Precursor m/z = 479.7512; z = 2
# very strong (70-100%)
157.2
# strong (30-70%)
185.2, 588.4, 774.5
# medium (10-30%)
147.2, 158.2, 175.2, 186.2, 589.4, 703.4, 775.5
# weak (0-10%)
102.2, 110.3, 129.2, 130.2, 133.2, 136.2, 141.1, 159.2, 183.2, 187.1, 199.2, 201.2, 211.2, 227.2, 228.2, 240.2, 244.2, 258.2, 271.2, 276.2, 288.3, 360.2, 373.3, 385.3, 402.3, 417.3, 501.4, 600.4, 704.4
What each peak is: 157.2 = a2+, 175.2 = y1+, 185.2 = b2+, 271.2 = y2-NH3+, 288.3 = y2+, 385.3 = y3-NH3+, 402.3 = y3+, 588.4 = y5+, 589.4 = y5+ iso1, 703.4 = y6+, 704.4 = y6+ iso1, 774.5 = y7+, 775.5 = y7+ iso1
Sequence: ALADGENLR [0.99]
Mods: none; Calculated mass: 957.4880 Da; Share of listed intensity explained: 68%; Bond coverage: 6 of 8; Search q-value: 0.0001; Source protein: GrpE protein homolog (LOC551769, A0A7M7GSS6); Residues: 102-110; Taxon: Apis mellifera; Precursor neutral mass: 957.488 Da

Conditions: Sampled organism(s): Apis mellifera. Sample conditions: material: hemocytes; extract: cell-surface tryptic shaving peptides. The proteins were cleaved with trypsin. Precursors were fragmented using HCD; instrument: Orbitrap Exploris 240. Low-resolution MS/MS; allow 0.5 m/z on fragment masses.